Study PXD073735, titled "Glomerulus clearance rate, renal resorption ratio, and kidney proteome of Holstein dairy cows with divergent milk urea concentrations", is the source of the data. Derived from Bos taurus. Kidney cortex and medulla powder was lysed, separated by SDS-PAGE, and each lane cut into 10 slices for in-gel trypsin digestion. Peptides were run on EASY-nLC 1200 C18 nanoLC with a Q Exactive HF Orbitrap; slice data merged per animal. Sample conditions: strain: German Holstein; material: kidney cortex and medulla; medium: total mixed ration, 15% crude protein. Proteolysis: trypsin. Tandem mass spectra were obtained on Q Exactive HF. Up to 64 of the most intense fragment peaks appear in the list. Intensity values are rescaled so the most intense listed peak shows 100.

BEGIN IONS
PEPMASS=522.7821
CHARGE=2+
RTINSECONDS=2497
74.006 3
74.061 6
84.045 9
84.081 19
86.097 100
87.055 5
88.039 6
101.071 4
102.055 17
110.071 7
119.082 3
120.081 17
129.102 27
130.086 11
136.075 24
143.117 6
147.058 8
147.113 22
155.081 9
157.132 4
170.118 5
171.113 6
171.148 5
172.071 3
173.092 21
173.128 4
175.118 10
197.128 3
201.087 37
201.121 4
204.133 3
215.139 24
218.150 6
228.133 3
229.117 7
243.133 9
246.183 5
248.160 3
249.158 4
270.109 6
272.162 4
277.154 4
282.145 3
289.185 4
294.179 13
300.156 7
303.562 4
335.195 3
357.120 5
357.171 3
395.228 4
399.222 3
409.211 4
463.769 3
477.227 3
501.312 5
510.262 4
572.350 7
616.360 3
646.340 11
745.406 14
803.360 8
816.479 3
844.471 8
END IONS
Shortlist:
* AEVVDEIAAK, confident
Modified residues: none
Elemental formula: C45H77N11O17
Explained intensity: 61%
Bond coverage: 6 of 9
Protein: NPL4 homolog, ubiquitin recognition factor (NPLOC4, F1N7U2)
Species: Bos taurus
Order not fixed by the main ion series: A1-E2, D5-I7
Assigned peaks: {"84.05": "immonium E-H2O", "84.08": "immonium K-NH3", "86.10": "immonium L/I", "88.04": "immonium D", "102.06": "immonium E", "129.10": "y_1-H2O", "130.09": "y_1-NH3", "147.11": "y_1", "173.09": "a_2", "201.09": "b_2", "201.12": "y_2-NH3", "215.14": "int. EI-CO", "218.15": "y_2", "229.12": "int. EV", "243.13": "int. EI", "272.16": "a_3", "282.15": "b_3-H2O", "289.19": "y_3", "300.16": "b_3", "399.22": "b_4", "646.34": "y_6", "745.41": "y_7", "844.47": "y_8"}